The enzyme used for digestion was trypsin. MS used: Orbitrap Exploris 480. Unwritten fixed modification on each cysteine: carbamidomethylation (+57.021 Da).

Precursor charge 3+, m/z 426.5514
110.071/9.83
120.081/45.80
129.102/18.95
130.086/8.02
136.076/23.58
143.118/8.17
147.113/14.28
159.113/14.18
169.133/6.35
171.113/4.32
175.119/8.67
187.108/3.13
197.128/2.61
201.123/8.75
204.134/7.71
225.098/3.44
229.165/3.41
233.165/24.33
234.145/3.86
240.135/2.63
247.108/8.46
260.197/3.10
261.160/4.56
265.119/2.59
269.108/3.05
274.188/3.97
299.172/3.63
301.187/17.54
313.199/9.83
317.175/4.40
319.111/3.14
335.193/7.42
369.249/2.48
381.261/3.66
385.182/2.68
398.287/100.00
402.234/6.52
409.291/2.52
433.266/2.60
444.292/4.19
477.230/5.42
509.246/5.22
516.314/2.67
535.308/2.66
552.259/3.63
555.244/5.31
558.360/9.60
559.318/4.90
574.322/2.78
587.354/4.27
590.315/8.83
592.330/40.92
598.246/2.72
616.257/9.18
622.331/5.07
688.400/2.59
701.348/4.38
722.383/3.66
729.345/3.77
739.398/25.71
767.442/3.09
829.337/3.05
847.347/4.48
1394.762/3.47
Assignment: LMHSM(ox)LFTPGK
Conf.: more likely than not
Could also be: LM(ox)HSMLFTPGK (less likely)
Same sequence; the site is what is uncertain.
Peak identities (best match):
110.071/9.83 (H immonium)
120.081/45.80 (F immonium)
129.102/18.95 (y1-H2O)
130.086/8.02 (y1-NH3)
136.076/23.58 (unknown)
143.118/8.17 (unknown)
147.113/14.28 (y1)
159.113/14.18 (unknown)
169.133/6.35 (unknown)
171.113/4.32 (unknown)
175.119/8.67 (unknown)
187.108/3.13 (y2-NH3)
197.128/2.61 (unknown)
201.123/8.75 (unknown)
204.134/7.71 (y2)
225.098/3.44 (unknown)
229.165/3.41 (unknown)
233.165/24.33 (unknown)
234.145/3.86 (unknown)
240.135/2.63 (unknown)
247.108/8.46 (unknown)
260.197/3.10 (unknown)
261.160/4.56 (unknown)
265.119/2.59 (unknown)
269.108/3.05 (unknown)
274.188/3.97 (unknown)
299.172/3.63 (unknown)
301.187/17.54 (y3)
313.199/9.83 (unknown)
317.175/4.40 (unknown)
319.111/3.14 (unknown)
335.193/7.42 (unknown)
369.249/2.48 (unknown)
381.261/3.66 (unknown)
385.182/2.68 (unknown)
398.287/100.00 (unknown)
402.234/6.52 (y4)
409.291/2.52 (unknown)
433.266/2.60 (unknown)
444.292/4.19 (unknown)
477.230/5.42 (unknown)
509.246/5.22 (internal M(ox)LFT)
516.314/2.67 (unknown)
535.308/2.66 (unknown)
552.259/3.63 (b5-CH4SO)
555.244/5.31 (unknown)
558.360/9.60 (unknown)
559.318/4.90 (unknown)
574.322/2.78 (unknown)
587.354/4.27 (unknown)
590.315/8.83 (unknown)
592.330/40.92 (unknown)
598.246/2.72 (b5-H2O)
616.257/9.18 (b5)
622.331/5.07 (unknown)
688.400/2.59 (unknown)
701.348/4.38 (a6)
722.383/3.66 (unknown)
729.345/3.77 (b6)
739.398/25.71 (unknown)
767.442/3.09 (unknown)
829.337/3.05 (unknown)
847.347/4.48 (unknown)
1394.762/3.47 (unknown)